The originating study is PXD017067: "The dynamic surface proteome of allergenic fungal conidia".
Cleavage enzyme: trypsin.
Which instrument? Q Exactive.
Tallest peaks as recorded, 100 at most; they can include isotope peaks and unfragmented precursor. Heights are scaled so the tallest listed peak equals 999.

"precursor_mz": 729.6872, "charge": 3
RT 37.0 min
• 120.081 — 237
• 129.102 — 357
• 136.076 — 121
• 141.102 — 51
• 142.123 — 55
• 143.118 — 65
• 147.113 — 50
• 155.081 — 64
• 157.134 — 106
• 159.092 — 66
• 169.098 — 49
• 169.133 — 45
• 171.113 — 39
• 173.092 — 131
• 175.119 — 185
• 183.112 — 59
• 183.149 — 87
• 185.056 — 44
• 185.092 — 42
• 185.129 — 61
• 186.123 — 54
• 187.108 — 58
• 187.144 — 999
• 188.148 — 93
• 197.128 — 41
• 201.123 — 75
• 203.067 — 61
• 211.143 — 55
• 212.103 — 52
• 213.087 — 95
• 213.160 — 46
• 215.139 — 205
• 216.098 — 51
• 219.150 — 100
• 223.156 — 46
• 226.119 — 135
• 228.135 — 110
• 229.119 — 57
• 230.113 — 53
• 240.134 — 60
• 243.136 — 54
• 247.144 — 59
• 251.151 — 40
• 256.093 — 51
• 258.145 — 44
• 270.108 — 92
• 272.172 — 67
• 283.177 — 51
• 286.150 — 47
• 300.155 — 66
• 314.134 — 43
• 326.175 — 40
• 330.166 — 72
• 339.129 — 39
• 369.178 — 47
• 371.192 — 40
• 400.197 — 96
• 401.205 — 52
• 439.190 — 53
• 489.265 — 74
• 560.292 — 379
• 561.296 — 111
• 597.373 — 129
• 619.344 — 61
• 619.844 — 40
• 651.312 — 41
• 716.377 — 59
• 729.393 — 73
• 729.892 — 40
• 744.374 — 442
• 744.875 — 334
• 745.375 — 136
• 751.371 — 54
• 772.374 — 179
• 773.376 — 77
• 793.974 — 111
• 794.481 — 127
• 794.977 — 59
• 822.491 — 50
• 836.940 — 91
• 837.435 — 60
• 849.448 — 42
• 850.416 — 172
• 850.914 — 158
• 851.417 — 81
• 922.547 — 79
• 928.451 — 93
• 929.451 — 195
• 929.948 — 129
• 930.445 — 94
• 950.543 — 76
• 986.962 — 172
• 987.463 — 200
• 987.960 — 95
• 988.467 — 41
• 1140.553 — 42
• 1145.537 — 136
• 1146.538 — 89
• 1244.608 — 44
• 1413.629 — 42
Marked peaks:
120.081	imm F
141.102	AP-CO internal
159.092	imm W
169.098	AP internal
175.119	y1
185.056	DS-H2O internal
185.092	PD-CO internal
187.144	a2
188.148	a2 13C
197.128	b2-H2O
201.123	ID-CO internal
203.067	DS internal
213.087	PD internal
215.139	b2
229.119	ID internal
286.150	y2-NH3
330.166	b3
560.292	y4
561.296	y4 13C
744.374	y12^2+
744.875	y12^2+ 13C
745.375	y12^2+ 13C2
772.374	y6
773.376	y6 13C
850.416	y14^2+
850.914	y14^2+ 13C
851.417	y14^2+ 13C2
929.451	y16^2+
929.948	y16^2+ 13C
930.445	y16^2+ 13C2
986.962	y17^2+
987.463	y17^2+ 13C
987.960	y17^2+ 13C2
988.467	y17^2+ 13C3
1145.537	y9
1146.538	y9 13C
1244.608	y10
Call: TIDSAPDSRVPFEPDAWQR
Est. probability: 99%
Also possible: none close
Modified residues: none
Calculated monoisotopic mass: 2186.0392 Da
Mass error: +0.2 ppm
Intensity explained: 56%
Stretches of unproven order: T1-I2, S4-A5, P6-D7, S8-R9, P11-E13, P14-D15, A16-Q18